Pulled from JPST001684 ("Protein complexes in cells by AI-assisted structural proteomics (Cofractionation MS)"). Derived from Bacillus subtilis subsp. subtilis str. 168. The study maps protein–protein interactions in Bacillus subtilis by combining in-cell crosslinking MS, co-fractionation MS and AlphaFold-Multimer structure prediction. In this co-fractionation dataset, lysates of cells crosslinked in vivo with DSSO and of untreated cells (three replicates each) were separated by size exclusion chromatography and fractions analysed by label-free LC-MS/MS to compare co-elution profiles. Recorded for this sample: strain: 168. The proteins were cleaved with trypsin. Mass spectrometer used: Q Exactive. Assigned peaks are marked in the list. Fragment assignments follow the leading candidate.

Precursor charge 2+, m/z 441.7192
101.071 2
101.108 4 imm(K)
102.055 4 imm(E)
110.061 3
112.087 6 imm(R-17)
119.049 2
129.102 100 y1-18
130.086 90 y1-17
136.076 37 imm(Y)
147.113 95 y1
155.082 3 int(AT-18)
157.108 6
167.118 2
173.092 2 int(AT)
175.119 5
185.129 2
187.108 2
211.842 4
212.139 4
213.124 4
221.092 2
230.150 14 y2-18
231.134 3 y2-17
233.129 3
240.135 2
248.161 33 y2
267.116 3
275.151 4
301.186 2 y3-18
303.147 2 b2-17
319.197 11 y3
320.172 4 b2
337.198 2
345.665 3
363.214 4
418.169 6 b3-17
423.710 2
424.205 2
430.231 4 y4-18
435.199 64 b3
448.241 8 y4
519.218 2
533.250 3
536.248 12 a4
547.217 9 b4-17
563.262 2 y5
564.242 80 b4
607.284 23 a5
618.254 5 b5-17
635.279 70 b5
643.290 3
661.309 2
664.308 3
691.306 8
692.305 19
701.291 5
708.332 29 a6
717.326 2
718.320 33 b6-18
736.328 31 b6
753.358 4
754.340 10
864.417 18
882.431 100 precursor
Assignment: RYDEATK
Confidence: confident, 99%
Mods: none | Intensity explained: 86% | Bonds covered: 5 of 6 | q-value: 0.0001 | Protein: Aspartyl/glutamyl-tRNA(Asn/Gln) amidotransferase subunit B (gatB, O30509) | Species: Bacillus subtilis | Neutral mass: 881.424 Da | Residues whose order the peaks leave open: R1-Y2